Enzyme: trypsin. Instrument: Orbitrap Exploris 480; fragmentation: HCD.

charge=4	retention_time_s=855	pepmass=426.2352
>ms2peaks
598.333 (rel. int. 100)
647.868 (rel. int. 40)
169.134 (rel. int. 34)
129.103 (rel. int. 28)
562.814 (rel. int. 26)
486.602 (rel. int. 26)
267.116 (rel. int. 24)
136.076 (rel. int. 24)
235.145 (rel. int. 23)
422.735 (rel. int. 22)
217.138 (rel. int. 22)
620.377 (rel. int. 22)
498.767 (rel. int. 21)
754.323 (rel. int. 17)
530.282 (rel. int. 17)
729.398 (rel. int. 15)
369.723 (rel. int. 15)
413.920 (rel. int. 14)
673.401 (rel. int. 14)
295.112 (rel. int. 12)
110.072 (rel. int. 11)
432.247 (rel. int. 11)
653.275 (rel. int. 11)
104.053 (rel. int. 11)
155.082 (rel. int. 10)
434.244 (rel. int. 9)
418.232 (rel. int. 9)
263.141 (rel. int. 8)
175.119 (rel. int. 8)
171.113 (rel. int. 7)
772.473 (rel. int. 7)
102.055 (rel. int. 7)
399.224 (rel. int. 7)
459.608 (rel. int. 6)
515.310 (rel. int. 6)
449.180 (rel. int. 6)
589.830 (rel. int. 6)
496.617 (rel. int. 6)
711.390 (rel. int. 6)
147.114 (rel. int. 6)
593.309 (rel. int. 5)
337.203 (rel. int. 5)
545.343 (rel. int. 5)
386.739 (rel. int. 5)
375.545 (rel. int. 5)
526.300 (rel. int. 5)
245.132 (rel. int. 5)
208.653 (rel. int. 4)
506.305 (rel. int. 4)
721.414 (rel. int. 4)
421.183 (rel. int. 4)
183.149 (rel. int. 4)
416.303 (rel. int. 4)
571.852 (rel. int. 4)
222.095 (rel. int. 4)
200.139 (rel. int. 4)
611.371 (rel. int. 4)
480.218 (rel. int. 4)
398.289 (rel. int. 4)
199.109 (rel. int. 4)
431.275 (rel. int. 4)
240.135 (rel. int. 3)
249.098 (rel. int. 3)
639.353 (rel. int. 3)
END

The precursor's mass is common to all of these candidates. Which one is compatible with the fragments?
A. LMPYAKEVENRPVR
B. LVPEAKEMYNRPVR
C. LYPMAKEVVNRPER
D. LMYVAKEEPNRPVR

Result: D, LMYVAKEEPNRPVR. A count of matched b and y ions gives 5 for A, 2 for B, 2 for C and 14 for D.

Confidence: 0.99
Explained peaks:
* 175.12 = y1 +R
* 369.72 = y6(2+)
* 434.24 = y7(2+) +E
* 498.77 = y8(2+) +E
* 562.81 = y9(2+) +K
* 375.55 = y9(3+)
* 598.33 = y10(2+) +A
* 399.22 = y10(3+)
* 647.87 = y11(2+) +V
* 432.25 = y11(3+)
* 729.40 = y12(2+) +Y
* 486.60 = y12(3+)
* 530.28 = y13(3+) +M
* 245.13 = b2 +LM
* 721.41 = y6-NH3
* 639.35 = y11-NH3(2+)
* 217.14 = a2
* 171.11 = int. VA
* 200.14 = int. AK
* 235.15 = int. YV-CO
* 263.14 = int. YV
* 267.12 = int. MY-CO
* 295.11 = int. MY
* 102.06 = immonium E
* 104.05 = immonium M
* 136.08 = immonium Y